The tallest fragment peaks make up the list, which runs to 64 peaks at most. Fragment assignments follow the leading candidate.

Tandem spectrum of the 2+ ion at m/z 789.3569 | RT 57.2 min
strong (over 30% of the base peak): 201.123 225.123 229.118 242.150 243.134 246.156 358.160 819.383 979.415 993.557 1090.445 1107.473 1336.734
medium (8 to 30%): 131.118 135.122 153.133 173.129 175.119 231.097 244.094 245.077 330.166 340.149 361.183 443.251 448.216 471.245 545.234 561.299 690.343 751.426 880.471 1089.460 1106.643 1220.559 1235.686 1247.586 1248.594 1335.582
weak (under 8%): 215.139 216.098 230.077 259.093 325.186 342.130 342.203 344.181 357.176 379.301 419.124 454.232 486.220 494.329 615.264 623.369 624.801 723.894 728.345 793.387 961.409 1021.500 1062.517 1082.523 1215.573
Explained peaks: 173.13 = int. LS-28, 175.12 = y1, 201.12 = int. LS, 215.14 = a2, 225.12 = b2-18, 229.12 = int. LD, 231.10 = int. EE-28, 242.15 = int. IQ, 243.13 = b2, 246.16 = y2, 259.09 = int. EE, 330.17 = a3, 340.15 = b3-18, 342.20 = int. LDI, 357.18 = int. DIQ, 358.16 = b3, 361.18 = y3, 419.12 = int. C(cam)EE, 443.25 = a4, 448.22 = y4, 471.25 = b4, 545.23 = y9-18(2+), 561.30 = y5, 690.34 = y6, 819.38 = y7, 961.41 = y8-18, 979.42 = y8, 1089.46 = y9-18, 1090.45 = y9-17, 1107.47 = y9, 1220.56 = y10, 1335.58 = y11
Top hit: (ac)-SLDIQC(cam)EELSDAR (99%)
Chemical formula: C63H104N18O27S; Monoisotopic mass: 1576.7039 Da; Precursor mass error: -2.9 ppm; Explained intensity: 73%; Source protein: Ribonuclease inhibitor (RNH1, P13489); Position in protein: 7-19; Organism: Homo sapiens

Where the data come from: Material from Homo sapiens was analysed. MS2 fragmentation method: HCD.